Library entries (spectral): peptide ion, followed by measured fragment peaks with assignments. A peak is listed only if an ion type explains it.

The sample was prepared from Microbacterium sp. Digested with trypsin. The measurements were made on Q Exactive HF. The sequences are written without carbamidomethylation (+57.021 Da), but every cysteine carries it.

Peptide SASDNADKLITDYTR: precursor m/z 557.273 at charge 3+
  131.082: 100.00 a2
  136.076: 5.86 immonium Y
  158.092: 6.39 y1-NH3
  159.076: 37.50 b2
  175.072: 1.99 internal SD-CO
  175.119: 12.65 y1
  186.088: 2.90 internal NA
  203.066: 3.06 internal SD
  244.130: 5.56 internal DK
  246.109: 2.35 b3
  259.140: 2.19 y2-NH3
  276.167: 2.29 y2
  299.099: 1.81 internal SDN-H2O
  301.116: 2.33 internal DNA
  317.108: 5.85 internal SDN
  357.212: 1.71 internal DKL
  388.148: 2.04 internal ASDN
  439.230: 29.83 y3
  529.193: 1.67 b6-NH3
  554.256: 14.34 y4
  655.303: 43.63 y5
  768.390: 25.85 y6
  881.479: 22.44 y7
  902.424: 8.53 b9
  1009.564: 6.70 y8
  1124.596: 8.20 y9
ID confidence: 0.99